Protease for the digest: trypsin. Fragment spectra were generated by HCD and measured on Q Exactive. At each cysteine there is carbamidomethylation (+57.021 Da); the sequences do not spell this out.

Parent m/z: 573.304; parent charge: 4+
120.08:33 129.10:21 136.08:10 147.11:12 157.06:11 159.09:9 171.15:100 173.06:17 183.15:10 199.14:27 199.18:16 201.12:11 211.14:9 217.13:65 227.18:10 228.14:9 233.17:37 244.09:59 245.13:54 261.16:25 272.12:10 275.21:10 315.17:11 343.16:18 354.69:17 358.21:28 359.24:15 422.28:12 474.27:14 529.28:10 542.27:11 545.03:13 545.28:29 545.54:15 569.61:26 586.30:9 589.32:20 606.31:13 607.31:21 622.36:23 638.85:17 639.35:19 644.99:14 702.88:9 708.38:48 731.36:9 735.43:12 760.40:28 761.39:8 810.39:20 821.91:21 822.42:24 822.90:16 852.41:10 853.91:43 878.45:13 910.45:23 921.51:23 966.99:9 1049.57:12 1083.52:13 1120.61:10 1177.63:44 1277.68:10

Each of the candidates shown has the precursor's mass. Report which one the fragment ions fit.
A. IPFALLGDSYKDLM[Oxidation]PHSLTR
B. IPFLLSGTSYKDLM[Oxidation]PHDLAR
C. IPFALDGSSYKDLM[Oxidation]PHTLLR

Option B, IPFLLSGTSYKDLM[Oxidation]PHDLAR. b and y ions with a match: 5 for A, 17 for B and 5 for C.

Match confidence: 99%
Fragment matches:
- imm F, 120.08
- imm Y, 136.08
- a2, 183.15
- b2, 211.14
- y6^2, 354.69
- b3, 358.21
- y3, 359.24
- y4, 474.27
- y9^2, 542.27
- y19^4, 545.03
- y19^4+i, 545.28
- y19^4+2i, 545.54
- y15^3, 569.61
- y10^2, 606.31
- y16^3, 607.31
- y17^3, 644.99
- y6, 708.38
- y12^2, 731.36
- y14^2, 810.39
- y15-CH4SO^2, 821.91
- y15^2, 853.91
- y16-CH4SO^2, 878.45
- y16^2, 910.45
- y17^2, 966.99
- y9, 1083.52